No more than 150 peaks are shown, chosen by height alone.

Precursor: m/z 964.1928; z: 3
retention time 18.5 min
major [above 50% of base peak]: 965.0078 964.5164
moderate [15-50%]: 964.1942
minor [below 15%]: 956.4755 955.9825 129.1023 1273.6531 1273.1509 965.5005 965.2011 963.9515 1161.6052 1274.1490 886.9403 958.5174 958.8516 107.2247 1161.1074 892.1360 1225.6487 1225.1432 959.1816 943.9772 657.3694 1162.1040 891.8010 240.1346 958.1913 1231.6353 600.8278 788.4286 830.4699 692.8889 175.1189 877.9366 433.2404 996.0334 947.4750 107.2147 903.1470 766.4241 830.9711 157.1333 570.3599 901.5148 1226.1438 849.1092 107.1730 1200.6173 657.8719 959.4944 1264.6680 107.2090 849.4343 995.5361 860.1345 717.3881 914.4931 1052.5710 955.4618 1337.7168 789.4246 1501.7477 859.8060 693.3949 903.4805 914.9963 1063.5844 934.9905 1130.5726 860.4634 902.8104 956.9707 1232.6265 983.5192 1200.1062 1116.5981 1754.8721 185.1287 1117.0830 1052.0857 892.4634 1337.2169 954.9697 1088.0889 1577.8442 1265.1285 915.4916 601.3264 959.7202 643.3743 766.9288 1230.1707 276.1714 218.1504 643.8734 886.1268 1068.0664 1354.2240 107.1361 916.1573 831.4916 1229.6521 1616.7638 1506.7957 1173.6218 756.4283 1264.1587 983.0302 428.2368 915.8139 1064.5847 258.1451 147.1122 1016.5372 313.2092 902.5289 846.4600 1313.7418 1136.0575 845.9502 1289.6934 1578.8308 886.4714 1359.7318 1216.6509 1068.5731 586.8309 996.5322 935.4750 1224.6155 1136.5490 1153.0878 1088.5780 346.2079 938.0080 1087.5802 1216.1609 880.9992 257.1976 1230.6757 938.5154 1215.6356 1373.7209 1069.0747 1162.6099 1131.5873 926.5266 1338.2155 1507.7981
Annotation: y1-H2O at 129.1023; y1 at 147.1122; a2 at 157.1333; b2 at 185.1287; y2 at 218.1504; y3 at 346.2079; y4 at 433.2404; b5 at 570.3599; b11++ at 600.8278; b11++ isotope at 601.3264; b12++ at 657.3694; b12++ isotope at 657.8719; b13++ at 692.8889; b13++ isotope at 693.3949; y7 at 717.3881; b7 at 756.4283; b14++ at 766.4241; b14++ isotope at 766.9288; y8 at 788.4286; b15++ at 830.4699; b15++ isotope at 830.9711; y16++ at 845.9502; y24+++ at 859.8060; y24+++ isotope at 860.1345; y24+++ 2nd isotope at 860.4634; b16++ at 880.9992; y9 at 901.5148; y25+++ at 902.8104; y25+++ isotope at 903.1470; y25+++ 2nd isotope at 903.4805; y17++ at 914.4931; y17++ isotope at 914.9963; y17++ 2nd isotope at 915.4916; b9 at 926.5266; b17++ at 938.0080; b17++ isotope at 938.5154; p-H2O+++ at 958.1913; p-NH3+++ at 958.5174; p-NH3+++ isotope at 958.8516; p-NH3+++ 2nd isotope at 959.1816; p+++ at 964.1942; y18++ at 983.0302; b18++ at 995.5361; b18++ isotope at 996.0334; b18++ 2nd isotope at 996.5322; y10 at 1016.5372; b19++ at 1052.0857; b10 at 1063.5844; b10 isotope at 1064.5847; y20++ at 1068.0664; y20++ isotope at 1068.5731; y20++ 2nd isotope at 1069.0747; b20++ at 1087.5802; b20++ isotope at 1088.0889; y11 at 1130.5726; y22++ at 1161.1074; y22++ isotope at 1161.6052; y22++ 2nd isotope at 1162.1040; y22++ 3rd isotope at 1162.6099; y23-H2O++ at 1216.1609; y23++ at 1225.1432; y23++ isotope at 1225.6487; y23++ 2nd isotope at 1226.1438; b23++ at 1229.6521; y12 at 1231.6353; b24-H2O++ at 1264.1587; b24-NH3++ at 1264.6680; b12 at 1313.7418; b25++ at 1337.2169; b25++ isotope at 1337.7168; b25++ 2nd isotope at 1338.2155; y13 at 1359.7318; y14 at 1506.7957; y14 isotope at 1507.7981; y15 at 1577.8442
Best match: AIEKKGEGIHHIAFKTNDIAGNISQAK, 99%
Modifications: none
Formula: C127H208N38O39
Theoretical neutral mass: 2889.5461 Da
Precursor error: +3.6 ppm
Explained intensity: 31%
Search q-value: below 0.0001
Source protein: Methylmalonyl-CoA epimerase (Amuc_0200, B2UM95)
Taxon: Akkermansia muciniphila
Neutral mass: 2889.557 Da

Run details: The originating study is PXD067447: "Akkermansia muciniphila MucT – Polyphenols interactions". The biological material was derived from Akkermansia muciniphila ATCC BAA-835. Recorded for this sample: strain: MucT (ATCC BAA-835); material: cells; medium: basal medium; treatment: vehicle control; time: 21 h. Proteins were subjected to digestion with trypsin. Spectra were acquired by HCD fragmentation; the instrument was Orbitrap Exploris 480.